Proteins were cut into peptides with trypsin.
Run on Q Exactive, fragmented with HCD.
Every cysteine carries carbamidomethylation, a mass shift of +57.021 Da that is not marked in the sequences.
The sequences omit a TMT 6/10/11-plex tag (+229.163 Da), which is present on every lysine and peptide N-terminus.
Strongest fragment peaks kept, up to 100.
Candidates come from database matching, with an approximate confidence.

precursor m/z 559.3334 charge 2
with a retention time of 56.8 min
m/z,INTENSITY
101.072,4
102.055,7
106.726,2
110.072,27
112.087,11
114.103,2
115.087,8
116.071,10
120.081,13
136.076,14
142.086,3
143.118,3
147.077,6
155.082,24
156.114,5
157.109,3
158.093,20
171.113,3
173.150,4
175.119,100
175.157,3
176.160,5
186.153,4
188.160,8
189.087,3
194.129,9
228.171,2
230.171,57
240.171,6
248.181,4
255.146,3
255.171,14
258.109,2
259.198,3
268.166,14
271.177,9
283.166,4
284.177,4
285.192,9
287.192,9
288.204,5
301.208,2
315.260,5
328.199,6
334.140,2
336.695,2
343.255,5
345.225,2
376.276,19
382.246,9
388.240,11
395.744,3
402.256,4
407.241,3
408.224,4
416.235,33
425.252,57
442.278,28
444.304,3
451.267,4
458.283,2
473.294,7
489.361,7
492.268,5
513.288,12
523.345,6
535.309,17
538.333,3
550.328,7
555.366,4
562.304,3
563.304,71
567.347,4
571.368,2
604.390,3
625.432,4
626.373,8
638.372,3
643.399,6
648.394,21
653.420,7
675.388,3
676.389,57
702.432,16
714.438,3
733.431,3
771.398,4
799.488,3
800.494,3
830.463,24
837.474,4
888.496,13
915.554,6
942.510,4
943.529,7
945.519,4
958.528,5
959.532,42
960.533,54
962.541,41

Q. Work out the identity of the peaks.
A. 175.119 -> y(1) | 288.204 -> y(2) | 345.225 -> y(3) | 442.278 -> y(4) | 555.366 -> y(5) | 702.432 -> y(6) | 287.192 -> b(1) | 416.235 -> b(2) | 563.304 -> b(3) | 676.389 -> b(4) | 830.463 -> b(6) | 157.109 -> y(1)-H2O | 158.093 -> y(1)-NH3 | 271.177 -> y(2)-NH3 | 328.199 -> y(3)-NH3 | 425.252 -> y(4)-NH3 | 538.333 -> y(5)-NH3 | 259.198 -> a(1) | 388.240 -> a(2) | 535.309 -> a(3) | 648.394 -> a(4) | 550.328 -> precursor-H2O++ | 143.118 -> internal GL-CO | 155.082 -> internal PG | 171.113 -> internal GL | 268.166 -> internal IPG | 102.055 -> imm(E) | 112.087 -> imm(R-NH3) | 120.081 -> imm(F) | 230.171 -> cleaved tag

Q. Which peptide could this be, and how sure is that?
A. GEFIPGLR
Chance of being right: 99%